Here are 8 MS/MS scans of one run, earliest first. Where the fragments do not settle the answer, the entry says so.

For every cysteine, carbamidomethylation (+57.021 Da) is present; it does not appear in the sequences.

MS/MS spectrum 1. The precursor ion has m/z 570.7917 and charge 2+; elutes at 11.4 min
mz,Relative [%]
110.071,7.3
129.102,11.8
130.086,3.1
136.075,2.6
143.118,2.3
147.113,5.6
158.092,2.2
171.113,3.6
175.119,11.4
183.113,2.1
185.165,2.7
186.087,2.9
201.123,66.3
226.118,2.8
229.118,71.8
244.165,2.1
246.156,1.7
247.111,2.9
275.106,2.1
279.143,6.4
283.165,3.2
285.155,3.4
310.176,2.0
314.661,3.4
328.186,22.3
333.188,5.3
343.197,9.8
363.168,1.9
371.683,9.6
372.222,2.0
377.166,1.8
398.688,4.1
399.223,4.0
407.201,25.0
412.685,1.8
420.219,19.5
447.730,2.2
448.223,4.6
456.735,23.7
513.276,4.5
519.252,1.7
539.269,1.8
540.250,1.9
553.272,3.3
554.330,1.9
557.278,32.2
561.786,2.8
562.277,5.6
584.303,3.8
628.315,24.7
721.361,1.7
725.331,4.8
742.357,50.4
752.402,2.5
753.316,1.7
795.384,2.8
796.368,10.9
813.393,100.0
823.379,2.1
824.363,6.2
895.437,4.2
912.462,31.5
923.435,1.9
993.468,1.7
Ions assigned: 175.12 -> y1 +R, 246.16 -> y2 +A, 333.19 -> y3 +S, 420.22 -> y4 +S, 557.28 -> y5 +H, 279.14 -> y5^2+, 628.32 -> y6 +A, 314.66 -> y6^2+, 742.36 -> y7 +N, 371.68 -> y7^2+, 813.39 -> y8 +A, 407.20 -> y8^2+, 912.46 -> y9 +V, 456.74 -> y9^2+, 229.12 -> b2 +N[Deamidated]L, 328.19 -> b3 +V, 399.22 -> b4 +A, 584.30 -> b6 +NA, 721.36 -> b7 +H, 158.09 -> y1-NH3, 539.27 -> y5-H2O, 540.25 -> y5-NH3, 725.33 -> y7-NH3, 363.17 -> y7-NH3^2+, 795.38 -> y8-H2O, 796.37 -> y8-NH3, 398.69 -> y8-NH3^2+, 447.73 -> y9-H2O^2+, 310.18 -> b3-H2O, 201.12 -> a2, 561.79 -> parent-H2O^2+, 562.28 -> parent-NH3^2+, 143.12 -> internal VA-CO, 171.11 -> internal VA, 186.09 -> internal AN, 285.16 -> internal VAN, 110.07 -> immonium H
What it could be:
#1 N[Deamidated]LVANAHSSAR | 99%
Explained intensity: 86% | Source protein: Perilipin-4 (PLIN4, Q96Q06)

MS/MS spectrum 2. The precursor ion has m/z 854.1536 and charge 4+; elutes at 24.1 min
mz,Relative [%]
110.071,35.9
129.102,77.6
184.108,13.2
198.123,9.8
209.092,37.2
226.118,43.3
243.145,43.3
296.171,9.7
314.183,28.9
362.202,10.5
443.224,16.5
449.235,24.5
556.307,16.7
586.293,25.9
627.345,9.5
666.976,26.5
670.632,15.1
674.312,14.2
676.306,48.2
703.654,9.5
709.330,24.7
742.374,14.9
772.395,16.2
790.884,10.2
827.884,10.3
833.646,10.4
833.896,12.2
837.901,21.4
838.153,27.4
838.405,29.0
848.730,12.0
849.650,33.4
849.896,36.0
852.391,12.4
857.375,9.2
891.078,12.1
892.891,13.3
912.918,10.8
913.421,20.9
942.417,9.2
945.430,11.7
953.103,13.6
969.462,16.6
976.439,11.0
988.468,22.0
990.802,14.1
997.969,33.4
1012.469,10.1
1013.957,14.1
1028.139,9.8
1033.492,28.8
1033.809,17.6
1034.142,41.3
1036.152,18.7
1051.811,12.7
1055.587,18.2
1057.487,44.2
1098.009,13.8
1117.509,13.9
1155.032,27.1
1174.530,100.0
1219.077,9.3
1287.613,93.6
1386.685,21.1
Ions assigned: 362.20 -> y4, 449.24 -> y5 +S, 586.29 -> y6 +H, 772.40 -> y8 +SV, 988.47 -> y10 +SE, 1117.51 -> y11 +E, 1174.53 -> y12 +G, 1287.61 -> y13 +I, 1386.69 -> y14 +V, 790.88 -> y16^2+ +GH, 912.92 -> y18^2+ +DE, 969.46 -> y19^2+ +I, 997.97 -> y20^2+ +G, 1033.49 -> y21^2+ +A, 1098.01 -> y22^2+ +E, 1155.03 -> y23^2+ +N, 1219.08 -> y24^2+ +K, 891.08 -> y26^3+ +SM[Oxidation], 953.10 -> y28^3+ +AD, 990.80 -> y29^3+ +L, 1033.81 -> y30^3+ +E, 1057.49 -> y31^3+ +A, 243.15 -> b2 +NK, 314.18 -> b3 +A, 443.22 -> b4 +E, 556.31 -> b5 +L, 627.35 -> b6 +A, 742.37 -> b7 +D, 976.44 -> b9 +SM[Oxidation], 674.31 -> b12^2+ +KNE, 852.39 -> b16^2+, 945.43 -> b18^2+ +EG, 1013.96 -> b19^2+ +H, 676.31 -> b19^3+, 709.33 -> b20^3+ +V, 129.10 -> y1-H2O, 226.12 -> b2-NH3, 296.17 -> b3-H2O, 837.90 -> parent-CH4SO^4+, 849.65 -> parent-NH3^4+, 110.07 -> immonium H, 838.15 -> parent-CH4SO^4+ isotope, 838.41 -> parent-CH4SO^4+ 2nd isotope, 849.90 -> parent-NH3^4+ isotope, 913.42 -> y18^2+ isotope, 1034.14 -> y30^3+ isotope
What it could be:
#1 NKAELADSM[Oxidation]KNEAGIDEGHVIGESESVHSGASK with an M+1 precursor | 99%
Explained intensity: 83% | Source protein: Isoform 4 of Microtubule-associated protein 4 (MAP4, P27816-4)

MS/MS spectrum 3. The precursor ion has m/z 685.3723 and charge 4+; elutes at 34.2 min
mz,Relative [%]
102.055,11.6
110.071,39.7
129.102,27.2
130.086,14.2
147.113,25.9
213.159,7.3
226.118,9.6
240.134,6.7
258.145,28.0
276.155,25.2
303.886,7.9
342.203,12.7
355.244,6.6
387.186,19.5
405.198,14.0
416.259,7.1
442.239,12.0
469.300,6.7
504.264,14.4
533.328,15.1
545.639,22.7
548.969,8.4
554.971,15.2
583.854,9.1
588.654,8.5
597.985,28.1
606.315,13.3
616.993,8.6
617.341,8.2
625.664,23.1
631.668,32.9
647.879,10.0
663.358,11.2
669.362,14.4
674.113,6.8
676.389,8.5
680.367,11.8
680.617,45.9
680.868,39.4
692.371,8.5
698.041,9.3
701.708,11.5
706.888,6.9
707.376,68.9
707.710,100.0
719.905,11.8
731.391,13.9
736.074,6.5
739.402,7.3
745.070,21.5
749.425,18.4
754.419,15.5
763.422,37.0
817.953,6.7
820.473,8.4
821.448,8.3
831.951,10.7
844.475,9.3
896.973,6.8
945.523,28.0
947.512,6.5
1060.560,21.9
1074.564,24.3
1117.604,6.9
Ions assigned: 147.11 -> y1 +K, 276.16 -> y2 +E, 405.20 -> y3 +E, 504.26 -> y4 +V, 731.39 -> y6 +NI, 844.48 -> y7 +L, 945.52 -> y8 +T, 1074.56 -> y9 +E, 606.32 -> y10^2+ +H, 469.30 -> b8^2+, 533.33 -> b9^2+ +Q, 583.85 -> b10^2+ +T, 647.88 -> b11^2+ +Q, 676.39 -> b12^2+ +G, 719.91 -> b13^2+ +S, 763.42 -> b14^2+ +S, 831.95 -> b15^2+ +H, 554.97 -> b15^3+, 597.99 -> b16^3+ +E, 631.67 -> b17^3+ +T, 669.36 -> b18^3+ +L, 1060.56 -> b19^2+ +N, 707.38 -> b19^3+, 745.07 -> b20^3+ +I, 129.10 -> y1-H2O, 130.09 -> y1-NH3, 258.15 -> y2-H2O, 387.19 -> y3-H2O, 754.42 -> b14-H2O^2+, 680.37 -> parent-H2O^4+, 680.62 -> parent-NH3^4+, 213.16 -> internal IV, 342.20 -> internal IVE, 102.06 -> immonium E, 110.07 -> immonium H, 680.87 -> parent-NH3^4+ isotope, 707.71 -> b19^3+ isotope
What it could be:
#1 RRITPLSLQTQGSSHETLNIVEEK with an M+2 precursor | 99%
Explained intensity: 77% | Source protein: Band 4.1-like protein 2 (EPB41L2, O43491)

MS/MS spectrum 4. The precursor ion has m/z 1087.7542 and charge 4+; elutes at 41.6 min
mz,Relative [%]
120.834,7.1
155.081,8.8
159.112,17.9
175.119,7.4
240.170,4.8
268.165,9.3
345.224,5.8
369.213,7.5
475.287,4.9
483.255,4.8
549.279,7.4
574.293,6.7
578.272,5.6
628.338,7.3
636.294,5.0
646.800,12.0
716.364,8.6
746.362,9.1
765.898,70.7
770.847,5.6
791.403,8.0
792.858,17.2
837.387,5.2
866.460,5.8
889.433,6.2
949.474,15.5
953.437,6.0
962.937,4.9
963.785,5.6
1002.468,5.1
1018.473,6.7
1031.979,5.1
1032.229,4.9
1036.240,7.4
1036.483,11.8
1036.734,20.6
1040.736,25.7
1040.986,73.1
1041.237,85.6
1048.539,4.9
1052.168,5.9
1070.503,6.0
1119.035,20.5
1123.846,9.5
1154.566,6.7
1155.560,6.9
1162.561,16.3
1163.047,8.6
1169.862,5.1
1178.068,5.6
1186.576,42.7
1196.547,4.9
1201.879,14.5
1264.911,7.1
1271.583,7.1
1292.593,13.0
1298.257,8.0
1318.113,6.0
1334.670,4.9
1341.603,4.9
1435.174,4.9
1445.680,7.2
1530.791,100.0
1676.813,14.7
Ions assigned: 175.12 -> y1 +R, 345.22 -> y3 +VA, 574.29 -> y5 +ND, 889.43 -> y8 +SLD, 1018.47 -> y9 +E, 578.27 -> y10^2+ +H, 1292.59 -> y11 +H, 646.80 -> y11^2+, 1070.50 -> y19^2+, 1119.04 -> y20^2+ +P, 746.36 -> y20^3+, 1162.56 -> y21^2+ +S, 963.79 -> y26^3+, 1123.85 -> y30^3+, 1201.88 -> y32^3+ +PH, 1298.26 -> y35^3+ +TST, 1040.74 -> y38^4+ +PGI, 159.11 -> a2, 268.17 -> internal PGI, 369.21 -> internal PGIT, 1040.99 -> y38^4+ isotope, 1041.24 -> y38^4+ 2nd isotope
What it could be:
#1 SVPGITSTPHPMDHPSAFYSPPHNGLLTDHHESLDNDVAR with an M+2 precursor | 65%
#2 SVPGITSTPHPMDHPSAFYSPPHN[Deamidated]GLLTDHHESLDNDVAR with an M+1 precursor | 25%
Source protein: PALM2-AKAP2 fusion protein (PALM2AKAP2, Q9Y2D5)

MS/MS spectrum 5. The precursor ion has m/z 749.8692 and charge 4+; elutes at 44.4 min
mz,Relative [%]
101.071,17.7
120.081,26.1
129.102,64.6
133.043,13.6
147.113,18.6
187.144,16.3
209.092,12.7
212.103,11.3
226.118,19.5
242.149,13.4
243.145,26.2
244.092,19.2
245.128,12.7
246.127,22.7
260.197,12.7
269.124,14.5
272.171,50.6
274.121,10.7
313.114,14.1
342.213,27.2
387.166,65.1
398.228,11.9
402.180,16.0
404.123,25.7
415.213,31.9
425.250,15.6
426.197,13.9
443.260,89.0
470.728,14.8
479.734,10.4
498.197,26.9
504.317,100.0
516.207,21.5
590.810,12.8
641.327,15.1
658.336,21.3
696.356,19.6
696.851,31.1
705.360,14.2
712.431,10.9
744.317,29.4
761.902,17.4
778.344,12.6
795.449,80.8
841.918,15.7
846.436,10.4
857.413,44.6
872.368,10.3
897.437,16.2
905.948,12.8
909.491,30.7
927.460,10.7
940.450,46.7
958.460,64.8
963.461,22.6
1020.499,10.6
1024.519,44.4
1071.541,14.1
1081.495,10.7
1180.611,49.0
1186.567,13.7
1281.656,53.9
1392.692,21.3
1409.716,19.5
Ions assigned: 147.11 -> y1 +K, 260.20 -> y2 +I, 504.32 -> y4 +PF, 795.45 -> y7 +PGH, 398.23 -> y7^2+, 909.49 -> y8 +N, 1024.52 -> y9 +D, 1180.61 -> y11 +GV, 590.81 -> y11^2+, 1281.66 -> y12 +T, 641.33 -> y12^2+, 1409.72 -> y13 +Q, 705.36 -> y13^2+, 761.90 -> y14^2+ +I, 841.92 -> y15^2+ +C, 905.95 -> y16^2+ +Q, 963.46 -> y17^2+ +D, 243.15 -> b2 +NK, 342.21 -> b3 +V, 443.26 -> b4 +T, 857.41 -> b8, 958.46 -> b9 +T, 479.73 -> b9^2+, 1071.54 -> b10 +L, 1186.57 -> b11 +D, 129.10 -> y1-H2O, 1392.69 -> y13-NH3, 696.36 -> y13-H2O^2+, 696.85 -> y13-NH3^2+, 897.44 -> y16-NH3^2+, 226.12 -> b2-NH3, 425.25 -> b4-H2O, 940.45 -> b9-H2O, 470.73 -> b9-H2O^2+, 212.10 -> internal NP, 242.15 -> internal IQ, 244.09 -> internal DQ, 245.13 -> internal PF, 246.13 -> internal CI-CO, 269.12 -> internal NPG, 274.12 -> internal CI, 402.18 -> internal QCI, 404.12 -> internal DQC, 426.20 -> internal VDNP, 516.21 -> internal PN[Ammonia-loss]GYT, 101.07 -> immonium Q, 120.08 -> immonium F, 133.04 -> immonium C(cam)
What it could be:
#1 NKVTPN[Ammonia-loss]GYTLDQCIQTGVDNPGHPFIK | 70%

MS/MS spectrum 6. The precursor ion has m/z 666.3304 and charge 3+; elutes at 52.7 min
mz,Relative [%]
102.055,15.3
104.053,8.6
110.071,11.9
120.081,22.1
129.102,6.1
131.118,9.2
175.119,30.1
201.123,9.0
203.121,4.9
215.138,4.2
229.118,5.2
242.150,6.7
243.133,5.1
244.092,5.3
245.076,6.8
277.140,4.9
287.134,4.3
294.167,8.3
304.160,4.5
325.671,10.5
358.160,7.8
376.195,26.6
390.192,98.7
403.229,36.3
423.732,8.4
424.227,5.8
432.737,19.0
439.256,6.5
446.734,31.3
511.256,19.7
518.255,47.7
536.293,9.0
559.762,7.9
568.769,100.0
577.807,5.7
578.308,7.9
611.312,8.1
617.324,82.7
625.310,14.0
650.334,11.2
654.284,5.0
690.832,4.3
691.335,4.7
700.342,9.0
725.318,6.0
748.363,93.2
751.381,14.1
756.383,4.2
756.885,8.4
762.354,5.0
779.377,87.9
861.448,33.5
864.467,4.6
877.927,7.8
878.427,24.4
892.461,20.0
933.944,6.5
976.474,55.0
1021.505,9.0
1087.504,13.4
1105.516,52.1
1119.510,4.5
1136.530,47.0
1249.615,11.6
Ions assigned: 175.12 -> y1 +R, 304.16 -> y2 +E, 403.23 -> y3 +V, 518.26 -> y4 +D, 617.32 -> y5 +V, 748.36 -> y6 +M, 861.45 -> y7 +L, 976.47 -> y8 +D, 1105.52 -> y9 +E, 294.17 -> b2 +HR, 536.29 -> b4 +LQ[Deamidated], 650.33 -> b5 +N, 325.67 -> b5^2+, 779.38 -> b6 +E, 390.19 -> b6^2+, 892.46 -> b7 +I, 446.73 -> b7^2+, 1021.51 -> b8 +E, 511.26 -> b8^2+, 1136.53 -> b9 +D, 568.77 -> b9^2+, 1249.62 -> b10 +L, 625.31 -> b10^2+, 690.83 -> b11^2+ +M, 287.13 -> y2-NH3, 1087.50 -> y9-H2O, 277.14 -> b2-NH3, 762.35 -> b6-NH3, 1119.51 -> b9-NH3, 559.76 -> b9-H2O^2+, 751.38 -> a6, 864.47 -> a7, 201.12 -> internal DL-CO, 215.14 -> internal LQ[Deamidated]-CO, 229.12 -> internal DL, 243.13 -> internal LQ[Deamidated], 244.09 -> internal Q[Deamidated]N, 245.08 -> internal ED, 358.16 -> internal IED, 102.06 -> immonium E, 104.05 -> immonium M, 110.07 -> immonium H, 691.34 -> b11^2+ isotope
What it could be:
#1 HRLQ[Deamidated]NEIEDLMVDVER | 90%
#2 HRLQN[Deamidated]EIEDLMVDVER | 5%
Explained intensity: 84%

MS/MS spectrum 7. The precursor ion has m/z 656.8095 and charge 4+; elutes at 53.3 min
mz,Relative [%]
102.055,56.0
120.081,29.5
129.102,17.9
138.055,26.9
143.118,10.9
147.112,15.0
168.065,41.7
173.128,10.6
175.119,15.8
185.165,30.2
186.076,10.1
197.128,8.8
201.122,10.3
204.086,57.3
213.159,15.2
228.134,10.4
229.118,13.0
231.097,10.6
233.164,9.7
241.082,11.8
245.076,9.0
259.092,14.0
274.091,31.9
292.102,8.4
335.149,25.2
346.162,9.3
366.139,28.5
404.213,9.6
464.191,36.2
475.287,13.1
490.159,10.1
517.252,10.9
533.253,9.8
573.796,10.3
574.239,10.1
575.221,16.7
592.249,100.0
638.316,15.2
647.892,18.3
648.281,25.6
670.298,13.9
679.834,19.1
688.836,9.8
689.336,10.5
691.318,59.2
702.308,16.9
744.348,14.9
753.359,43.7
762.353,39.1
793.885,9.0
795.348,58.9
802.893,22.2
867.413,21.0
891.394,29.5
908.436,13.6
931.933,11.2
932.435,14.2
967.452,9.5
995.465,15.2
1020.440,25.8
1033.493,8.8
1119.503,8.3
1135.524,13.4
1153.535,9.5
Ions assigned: 175.12 -> y1 +R, 335.15 -> y2 +C, 464.19 -> y3 +E, 592.25 -> y4 +Q, 691.32 -> y5 +V, 346.16 -> y5^2+, 762.35 -> y6 +A, 891.39 -> y7 +E, 1020.44 -> y8 +E, 1119.50 -> y9 +V, 129.10 -> b2^2+ +KK, 1033.49 -> b9, 517.25 -> b9^2+, 573.80 -> b10^2+ +L, 638.32 -> b11^2+ +Q[Deamidated], 688.84 -> b12^2+ +T, 753.36 -> b13^2+ +E, 802.89 -> b14^2+ +V, 867.41 -> b15^2+ +E, 931.93 -> b16^2+ +E, 967.45 -> b17^2+ +A, 574.24 -> y4-H2O, 575.22 -> y4-NH3, 744.35 -> y6-H2O, 679.83 -> b12-H2O^2+, 793.89 -> b14-H2O^2+, 173.13 -> internal LS-CO, 201.12 -> internal LS, 228.13 -> internal VQ, 229.12 -> internal DL, 231.10 -> internal Q[Deamidated]T, 241.08 -> internal EE-H2O, 259.09 -> internal EE, 102.06 -> immonium E, 689.34 -> b12^2+ isotope, 932.44 -> b16^2+ isotope
What it could be:
#1 KKM[Oxidation]DADLSQLQ[Deamidated]TEVEEAVQECR | 98%
Explained intensity: 58% | Source protein: Myosin-7 (MYH7, P12883)

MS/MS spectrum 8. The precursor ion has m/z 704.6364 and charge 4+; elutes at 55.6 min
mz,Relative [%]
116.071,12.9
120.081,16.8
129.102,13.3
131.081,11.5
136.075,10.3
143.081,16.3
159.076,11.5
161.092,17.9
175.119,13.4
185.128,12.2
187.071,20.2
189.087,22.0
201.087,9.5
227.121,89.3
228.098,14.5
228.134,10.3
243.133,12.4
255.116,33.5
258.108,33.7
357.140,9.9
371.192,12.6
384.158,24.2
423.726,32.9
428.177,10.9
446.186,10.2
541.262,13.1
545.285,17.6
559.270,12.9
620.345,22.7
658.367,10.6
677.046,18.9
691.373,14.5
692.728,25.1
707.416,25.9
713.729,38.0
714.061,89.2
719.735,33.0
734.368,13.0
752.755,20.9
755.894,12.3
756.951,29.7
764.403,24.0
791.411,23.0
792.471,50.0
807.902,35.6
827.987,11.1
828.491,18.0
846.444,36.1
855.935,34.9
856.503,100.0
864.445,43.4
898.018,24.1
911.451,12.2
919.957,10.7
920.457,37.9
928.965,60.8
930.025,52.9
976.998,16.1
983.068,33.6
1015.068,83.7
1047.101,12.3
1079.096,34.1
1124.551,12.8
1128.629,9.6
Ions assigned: 175.12 -> y1 +R, 707.42 -> y12^2+, 756.95 -> y13^2+ +V, 792.47 -> y14^2+ +A, 827.99 -> y15^2+ +A, 856.50 -> y16^2+ +G, 620.35 -> y17^3+ +M[Oxidation], 1015.07 -> y19^2+ +GL, 677.05 -> y19^3+, 1079.10 -> y20^2+ +Q, 719.74 -> y20^3+, 1128.63 -> y21^2+ +V, 752.76 -> y21^3+, 189.09 -> b2 +ST, 446.19 -> b5 +GEA, 559.27 -> b6 +L, 983.07 -> y19-CH4SO^2+, 1047.10 -> y20-CH4SO^2+, 228.10 -> b3-H2O, 357.14 -> b4-H2O, 428.18 -> b5-H2O, 541.26 -> b6-H2O, 161.09 -> a2, 258.11 -> internal GEA, 371.19 -> internal GEAL, 828.49 -> y15^2+ isotope
What it could be:
#1 STGEALVQGLM[Oxidation]GAAVTLKNLTGLNQRR with an M+1 precursor | 90%
Explained intensity: 41% | Source protein: Ubiquinone biosynthesis protein COQ9, mitochondrial (COQ9, O75208)

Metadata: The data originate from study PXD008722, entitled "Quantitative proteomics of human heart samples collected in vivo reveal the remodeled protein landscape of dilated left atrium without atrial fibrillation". Species: Homo sapiens. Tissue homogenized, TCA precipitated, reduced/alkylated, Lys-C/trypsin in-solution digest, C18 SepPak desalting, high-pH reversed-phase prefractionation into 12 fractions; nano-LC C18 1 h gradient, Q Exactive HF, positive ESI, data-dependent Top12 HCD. Experimental condition: material: right atrium biopsy; clinical group: mitral valve regurgitation; fraction: 8. The digest was prepared with trypsin. Fragmentation | HCD.